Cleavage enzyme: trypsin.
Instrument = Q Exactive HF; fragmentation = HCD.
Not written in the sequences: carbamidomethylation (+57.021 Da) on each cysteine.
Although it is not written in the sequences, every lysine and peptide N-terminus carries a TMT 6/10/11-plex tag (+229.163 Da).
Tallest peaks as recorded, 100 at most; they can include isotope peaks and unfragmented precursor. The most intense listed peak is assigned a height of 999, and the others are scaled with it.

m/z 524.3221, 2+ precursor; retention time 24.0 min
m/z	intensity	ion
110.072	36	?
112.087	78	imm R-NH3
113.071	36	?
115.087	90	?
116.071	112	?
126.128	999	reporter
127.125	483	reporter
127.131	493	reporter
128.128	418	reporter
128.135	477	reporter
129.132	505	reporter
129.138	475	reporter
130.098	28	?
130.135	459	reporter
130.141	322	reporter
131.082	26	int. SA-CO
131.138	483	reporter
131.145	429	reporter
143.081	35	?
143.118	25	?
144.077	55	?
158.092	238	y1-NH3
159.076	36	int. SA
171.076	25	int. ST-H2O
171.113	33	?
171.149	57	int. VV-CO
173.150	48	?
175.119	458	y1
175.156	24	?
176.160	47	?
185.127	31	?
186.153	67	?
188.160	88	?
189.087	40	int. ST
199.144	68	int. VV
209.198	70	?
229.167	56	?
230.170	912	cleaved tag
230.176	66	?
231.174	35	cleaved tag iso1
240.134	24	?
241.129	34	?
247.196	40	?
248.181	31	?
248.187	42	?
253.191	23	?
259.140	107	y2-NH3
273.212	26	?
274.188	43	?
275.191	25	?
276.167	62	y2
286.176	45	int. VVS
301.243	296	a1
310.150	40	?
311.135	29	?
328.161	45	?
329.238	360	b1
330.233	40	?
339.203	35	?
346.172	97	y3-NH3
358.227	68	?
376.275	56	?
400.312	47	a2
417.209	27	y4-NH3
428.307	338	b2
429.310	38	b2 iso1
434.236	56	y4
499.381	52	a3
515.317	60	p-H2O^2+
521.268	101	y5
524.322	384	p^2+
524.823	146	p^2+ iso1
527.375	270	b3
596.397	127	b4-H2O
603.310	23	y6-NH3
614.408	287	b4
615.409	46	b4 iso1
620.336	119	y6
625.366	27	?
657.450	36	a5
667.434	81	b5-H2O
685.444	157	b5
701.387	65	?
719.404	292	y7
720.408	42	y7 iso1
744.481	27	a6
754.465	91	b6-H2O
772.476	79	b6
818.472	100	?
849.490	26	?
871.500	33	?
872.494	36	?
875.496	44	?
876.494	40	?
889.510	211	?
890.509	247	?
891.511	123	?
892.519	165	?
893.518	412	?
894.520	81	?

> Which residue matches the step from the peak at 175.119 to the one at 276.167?
The interval measures 101.048 and matches threonine (T), residue mass 101.048.

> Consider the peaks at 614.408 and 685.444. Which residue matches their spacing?
Subtraction gives 71.036, which matches the residue mass of alanine (A) (71.037).

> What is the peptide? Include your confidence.
VVVSASTR (0.99)

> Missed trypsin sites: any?
Missed sites: 0.